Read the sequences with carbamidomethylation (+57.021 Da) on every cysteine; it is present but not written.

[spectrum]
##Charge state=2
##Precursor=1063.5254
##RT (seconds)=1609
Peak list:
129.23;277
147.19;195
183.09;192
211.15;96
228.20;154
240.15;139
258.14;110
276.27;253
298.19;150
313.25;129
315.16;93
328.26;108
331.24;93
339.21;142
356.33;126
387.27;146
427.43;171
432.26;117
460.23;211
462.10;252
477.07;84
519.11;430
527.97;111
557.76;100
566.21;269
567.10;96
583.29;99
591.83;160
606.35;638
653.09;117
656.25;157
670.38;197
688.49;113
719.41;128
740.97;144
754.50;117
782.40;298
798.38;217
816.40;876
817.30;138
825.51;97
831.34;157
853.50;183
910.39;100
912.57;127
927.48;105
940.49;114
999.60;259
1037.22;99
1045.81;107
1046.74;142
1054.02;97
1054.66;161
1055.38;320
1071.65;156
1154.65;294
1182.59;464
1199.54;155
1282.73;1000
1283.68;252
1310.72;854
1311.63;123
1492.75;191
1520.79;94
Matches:
1) ARQPLSEASNQQPLSGGEEK: almost certain
PTMs: none
Molecular formula: C87H144N28O34
Monoisotopic mass: 2125.0400 Da
Error: -1.8 ppm
Intensity explained: 56%
Bond coverage: 13 of 19
Source protein: Anillin (ANLN, Q9NQW6)
Protein positions: 40-59
Species: Homo sapiens
Fragment annotation:
147.19	y1
276.27	y2
462.10	y4
519.11	y5
606.35	y6
719.41	y7
816.40	y8
228.20	b2
356.33	b3
782.40	b7
853.50	b8
940.49	b9
1182.59	b11
591.83	b11++
1310.72	b12
1520.79	b14
258.14	y2-H2O
387.27	y3-H2O
798.38	y8-H2O
927.48	y9-NH3
211.15	b2-NH3
339.21	b3-NH3
328.26	a3
754.50	a7
825.51	a8
912.57	a9
1154.65	a11
527.97	b10++ or y10-H2O++
1055.38	prec-NH3++
817.30	y8 isotope
1311.63	b12 isotope

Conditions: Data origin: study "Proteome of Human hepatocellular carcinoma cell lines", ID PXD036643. Species: Homo sapiens. Conditions of this sample: run type: fraction series; strain: HCCLM3; material: cultured cells; health: hepatocellular carcinoma; medium: DMEM with 10% fetal bovine serum; extract: whole-cell lysate tryptic peptides, high-pH reversed-phase fractionated; fraction: 2. Digest: trypsin. Precursors were fragmented using HCD; instrument: Q Exactive HF. Fragment masses are of low resolution, good to about 0.5 m/z.